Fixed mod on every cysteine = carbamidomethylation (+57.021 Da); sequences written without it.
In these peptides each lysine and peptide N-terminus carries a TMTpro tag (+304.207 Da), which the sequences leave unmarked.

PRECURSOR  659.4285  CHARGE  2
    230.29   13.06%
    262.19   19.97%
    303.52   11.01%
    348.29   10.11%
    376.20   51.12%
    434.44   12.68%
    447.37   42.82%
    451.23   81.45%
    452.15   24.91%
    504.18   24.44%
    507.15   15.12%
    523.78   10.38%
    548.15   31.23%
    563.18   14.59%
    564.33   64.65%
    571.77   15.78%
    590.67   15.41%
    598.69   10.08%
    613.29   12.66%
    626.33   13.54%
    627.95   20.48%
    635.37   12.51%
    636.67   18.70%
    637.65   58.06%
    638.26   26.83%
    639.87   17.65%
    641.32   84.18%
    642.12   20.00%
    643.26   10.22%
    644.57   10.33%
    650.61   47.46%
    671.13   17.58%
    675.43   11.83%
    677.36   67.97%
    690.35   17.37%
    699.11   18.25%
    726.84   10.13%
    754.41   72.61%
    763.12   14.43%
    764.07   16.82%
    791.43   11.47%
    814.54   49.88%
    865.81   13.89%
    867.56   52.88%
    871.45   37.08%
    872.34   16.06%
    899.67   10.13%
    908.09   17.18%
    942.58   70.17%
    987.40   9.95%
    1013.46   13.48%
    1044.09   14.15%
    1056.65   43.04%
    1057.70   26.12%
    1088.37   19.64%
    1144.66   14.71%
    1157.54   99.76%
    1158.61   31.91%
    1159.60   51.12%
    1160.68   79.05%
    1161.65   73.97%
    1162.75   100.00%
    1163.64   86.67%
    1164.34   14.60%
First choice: AAGHLLK
Assignment confidence: 0.99
Mods: only the fixed ones
Chemical formula: C48[13C]14H106N12[15N]4O14
Monoisotopic mass: 1316.8426 Da
Intensity explained: 40%
Backbone bonds with an ion: 6 of 6
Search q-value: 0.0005
Organism: Mus musculus
Residues the ladder does not order: none
Marked peaks: b4 641.32; y1 451.23; b5 754.41; y6 942.58; y3 677.36; y2 564.33; b6 867.56; b1 376.20; y4 814.54; p-H2O^2 650.61; b2 447.37; y5 871.45; y1 iso1 452.15; b3 504.18; y5 iso1 872.34; a4 613.29; a1 348.29

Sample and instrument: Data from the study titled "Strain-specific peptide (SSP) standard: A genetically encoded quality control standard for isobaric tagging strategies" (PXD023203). The analysed material came from Mus musculus. Sample details: material: liver; mixed channels: liver from 8 mouse strains (129S1/SvImJ, A/J, C57BL/6J, CAST/EiJ, NOD/ShiLtJ, NZO/HlLtJ, PWK/PhJ, WSB/EiJ). The proteins had been digested by trypsin. Note that the data were acquired on Orbitrap Eclipse with CID fragmentation. Low-resolution MS/MS; allow 0.5 m/z on fragment masses.